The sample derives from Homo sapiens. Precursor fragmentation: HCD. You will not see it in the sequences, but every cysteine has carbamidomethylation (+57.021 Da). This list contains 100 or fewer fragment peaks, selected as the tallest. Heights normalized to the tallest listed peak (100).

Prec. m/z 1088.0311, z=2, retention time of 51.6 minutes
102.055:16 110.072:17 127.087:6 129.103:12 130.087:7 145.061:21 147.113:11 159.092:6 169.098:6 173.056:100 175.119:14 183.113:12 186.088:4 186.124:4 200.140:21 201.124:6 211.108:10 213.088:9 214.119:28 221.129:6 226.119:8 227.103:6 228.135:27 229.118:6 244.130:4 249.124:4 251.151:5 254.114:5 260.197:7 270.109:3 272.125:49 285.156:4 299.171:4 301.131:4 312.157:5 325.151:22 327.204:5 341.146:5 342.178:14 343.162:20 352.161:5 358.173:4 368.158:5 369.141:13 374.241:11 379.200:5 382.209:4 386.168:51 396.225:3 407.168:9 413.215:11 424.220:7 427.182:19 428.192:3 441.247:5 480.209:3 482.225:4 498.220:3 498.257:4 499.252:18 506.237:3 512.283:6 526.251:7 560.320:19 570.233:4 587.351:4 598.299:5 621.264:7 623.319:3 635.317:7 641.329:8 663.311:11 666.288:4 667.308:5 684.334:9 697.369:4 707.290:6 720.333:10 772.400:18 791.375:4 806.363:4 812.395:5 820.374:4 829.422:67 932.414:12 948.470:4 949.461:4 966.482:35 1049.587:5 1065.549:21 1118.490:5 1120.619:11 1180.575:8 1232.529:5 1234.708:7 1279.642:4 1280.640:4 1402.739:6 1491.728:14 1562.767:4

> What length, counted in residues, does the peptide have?
The peptide is 19 residues long.

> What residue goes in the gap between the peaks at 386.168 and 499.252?
The gap equals 113.084 and corresponds to leucine or isoleucine (L/I), which has a residue mass of 113.084.

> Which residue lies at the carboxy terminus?
Lysine (K)

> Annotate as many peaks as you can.
immonium E: 102.055
immonium H: 110.072
y1-H2O+: 129.103
y1-NH3+: 130.087
a1+: 145.061
y1+: 147.113
immonium W: 159.092
int. AP: 169.098
b1+: 173.056
int. NA: 186.088
int. VN-CO: 186.124
int. NL-CO: 200.140
int. PD: 213.088
int. VN: 214.119
int. NL: 228.135
a2+: 244.130
b2-H2O+: 254.114
y2+: 260.197
int. GPD: 270.109
b2+: 272.125
int. LNA: 299.171
int. WN: 301.131
int. PDV: 312.157
int. VNL: 327.204
int. NLN: 342.178
int. DVH: 352.161
a3+: 358.173
b3-H2O+: 368.158
b3-NH3+: 369.141
y3+: 374.241
b3+: 386.168
int. LNAP: 396.225
int. HGPD: 407.168
int. NLNA: 413.215
int. PDVD: 427.182
int. VNLN: 441.247
b4-NH3+: 482.225
b4+: 499.252
int. PDVDV: 526.251
y4+: 560.320
int. PDVDVH: 663.311
b6-NH3+: 667.308
b6+: 684.334
y6+: 772.400
y7-NH3+: 812.395
y7+: 829.422
y8-H2O+: 948.470
y8-NH3+: 949.461
y8+: 966.482
y9+: 1065.549
y10+: 1180.575
y11+: 1279.642
y11+ 13C: 1280.640
y13+: 1491.728
y14+: 1562.767

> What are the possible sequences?
[Carbamyl]-EVNLNAPDVDVHGPDWNLK
Probability correct: 99%

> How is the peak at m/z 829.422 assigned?
It is y7+ at m/z 829.422: the last 7 residues (GPDWNLK), charge 1+.

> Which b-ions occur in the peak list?
b1, b2, b3, b4 and b6.

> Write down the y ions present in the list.
y1, y2, y3, y4, y6, y7, y8, y9, y10, y11, y13 and y14.